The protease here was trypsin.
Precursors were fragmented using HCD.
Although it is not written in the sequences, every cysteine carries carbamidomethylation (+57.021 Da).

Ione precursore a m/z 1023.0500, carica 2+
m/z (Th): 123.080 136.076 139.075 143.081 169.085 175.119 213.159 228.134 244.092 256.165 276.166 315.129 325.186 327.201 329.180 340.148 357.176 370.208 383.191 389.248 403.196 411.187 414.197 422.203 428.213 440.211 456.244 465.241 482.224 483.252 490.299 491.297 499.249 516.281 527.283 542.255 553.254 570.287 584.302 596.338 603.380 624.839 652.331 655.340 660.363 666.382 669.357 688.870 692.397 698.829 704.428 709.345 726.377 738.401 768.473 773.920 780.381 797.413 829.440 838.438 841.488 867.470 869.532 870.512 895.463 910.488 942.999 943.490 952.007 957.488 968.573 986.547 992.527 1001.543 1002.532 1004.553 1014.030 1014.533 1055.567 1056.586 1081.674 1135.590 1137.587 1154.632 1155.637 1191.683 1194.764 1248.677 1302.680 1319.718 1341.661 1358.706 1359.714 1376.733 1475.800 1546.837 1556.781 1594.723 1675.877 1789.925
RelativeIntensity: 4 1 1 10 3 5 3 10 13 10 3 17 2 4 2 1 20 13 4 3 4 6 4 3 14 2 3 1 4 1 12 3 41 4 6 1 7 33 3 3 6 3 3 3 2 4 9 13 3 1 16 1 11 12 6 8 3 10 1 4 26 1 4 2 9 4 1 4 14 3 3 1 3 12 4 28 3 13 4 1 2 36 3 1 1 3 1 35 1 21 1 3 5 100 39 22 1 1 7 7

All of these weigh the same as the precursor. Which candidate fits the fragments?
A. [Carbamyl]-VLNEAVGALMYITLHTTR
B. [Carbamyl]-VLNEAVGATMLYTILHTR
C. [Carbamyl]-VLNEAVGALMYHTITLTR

Selected: C, [Carbamyl]-VLNEAVGALMYHTITLTR. Matched b and y ions: 29 for A, 25 for B and 34 for C.

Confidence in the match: 99%
Ions assigned:
y12: 1376.73
b4: 499.25
y13: 1475.80
y9: 1135.59
y10: 1248.68
b5: 570.29
y8: 1004.55
y7: 841.49
y14: 1546.84
y11: 1319.72
int LNE: 357.18
int NEA: 315.13
y6: 704.43
y17^2+: 952.01
int LNEA: 428.21
y12^2+: 688.87
int NE: 244.09
prec-NH3^2+: 1014.53
b3: 370.21
y13^2+: 738.40
y4: 490.30
b7: 726.38
b1: 143.08
b8: 797.41
b2: 256.17
int LN: 228.13
b6: 669.36
y16^2+: 895.46
y14^2+: 773.92
b5-NH3: 553.25
y15: 1675.88
y16: 1789.93
y5: 603.38
y1: 175.12
y12-NH3: 1359.71
y17-NH3^2+: 943.49
b4-NH3: 482.22
y15^2+: 838.44
int NEAV: 414.20
b9: 910.49
y10^2+: 624.84
y2: 276.17
y3: 389.25
prec-H2O^2+: 1014.03
b6-NH3: 652.33
b8-NH3: 780.38
y11^2+: 660.36
y15-H2O^2+: 829.44
y17-H2O^2+: 943.00
b12: 1341.66
Imm-Y: 136.08
y8-H2O: 986.55
b7-NH3: 709.35
y11-NH3: 1302.68